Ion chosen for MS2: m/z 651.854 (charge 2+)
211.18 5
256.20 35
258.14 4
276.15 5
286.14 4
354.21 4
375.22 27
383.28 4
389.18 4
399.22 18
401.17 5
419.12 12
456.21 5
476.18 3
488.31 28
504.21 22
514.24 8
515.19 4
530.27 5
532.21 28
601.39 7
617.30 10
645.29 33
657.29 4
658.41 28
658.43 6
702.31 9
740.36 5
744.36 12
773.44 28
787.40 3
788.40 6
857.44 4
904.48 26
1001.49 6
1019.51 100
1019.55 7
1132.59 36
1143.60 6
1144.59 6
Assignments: 276.15 -> y2+ +EK | 375.22 -> y3+ +V | 488.31 -> y4+ +I | 601.39 -> y5+ +I | 658.41 -> y6+ +G | 773.44 -> y7+ +D | 904.48 -> y8+ +M | 1019.51 -> y9+ +D | 1132.59 -> y10+ +L | 399.22 -> b3+ +[Carbamidomethyl]-LLD | 530.27 -> b4+ +M | 645.29 -> b5+ +D | 702.31 -> b6+ +G | 258.14 -> y2-H2O+ | 1001.49 -> y9-H2O+ | 256.20 -> a2+ | 617.30 -> a5+ | 286.14 -> DGI internal | 419.12 -> DMDG internal
Sequence: [Carbamidomethyl]-LLDMDGIIVEK
Conf.: good
PTMs: carbamidomethylation on the N-terminus; Elemental formula: C57H99N13O19S; Intensity explained: 74%; Bond coverage: 9 of 10; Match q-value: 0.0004; Protein match: Eukaryotic translation initiation factor 3 subunit A (Eif3a, P23116); Organism: Mus musculus; Precursor neutral mass: 1301.693 Da

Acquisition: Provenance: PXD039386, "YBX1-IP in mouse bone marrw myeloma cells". Organism(s): Mus musculus. Peptides were produced with trypsin as the protease. The instrument was Q Exactive HF, and the fragmentation method was CID.